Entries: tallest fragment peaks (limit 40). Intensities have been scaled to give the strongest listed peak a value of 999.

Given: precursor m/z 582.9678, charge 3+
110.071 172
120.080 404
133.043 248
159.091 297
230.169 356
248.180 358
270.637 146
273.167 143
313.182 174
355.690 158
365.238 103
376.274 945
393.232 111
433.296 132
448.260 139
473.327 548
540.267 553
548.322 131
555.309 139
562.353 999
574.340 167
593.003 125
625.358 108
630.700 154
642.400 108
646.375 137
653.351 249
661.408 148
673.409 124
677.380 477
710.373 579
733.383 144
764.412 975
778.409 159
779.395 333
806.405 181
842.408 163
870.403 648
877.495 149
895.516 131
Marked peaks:
376.274  y1 +K(+229.16)
562.353  y2 +W
677.380  y3 +D
764.412  y4 +S
877.495  y5 +I
393.232  b1 +(+229.16)-Y
540.267  b2 +M(+15.99)
653.351  b3 +I
710.373  b4 +G
870.403  b5 +C(+57.02)
273.167  y2-NH3++
646.375  b4-CH4SO
806.405  b5-CH4SO
365.238  a1
625.358  a3
842.408  a5
133.043  Imm-C(cam)
159.091  Imm-W
230.169  tag ion
Match: (+229.16)-YM(+15.99)IGC(+57.02)ISDWK(+229.16)
Confidence: near certain
PTMs: a TMT 6/10/11-plex tag on the N-terminus, oxidation on M2, carbamidomethylation on C5 and a TMT 6/10/11-plex tag on K10
Formula: C73[13C]8H125N15[15N]2O21S2
Error: -4.0 ppm
Share of listed intensity explained: 64%
Bond coverage: 9 of 9
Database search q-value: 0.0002
Protein: Methyltransferase-like protein (CTHT_0004390, G0RZV9)
Measured neutral mass: 1745.882 Da
Order not fixed by the main ion series: none

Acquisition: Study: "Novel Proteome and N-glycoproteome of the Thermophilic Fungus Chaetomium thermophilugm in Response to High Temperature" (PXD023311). Organism of origin: Thermochaetoides thermophila. Experimental condition: strain: CGMCC 3.17990; material: mycelium; medium: CCM medium; time: 3 days growth; temperature: 30, 50 and 55 °C mixed in one TMT set; fraction: 14. The digestion used trypsin. Recorded with HCD fragmentation (instrument: Q Exactive Plus).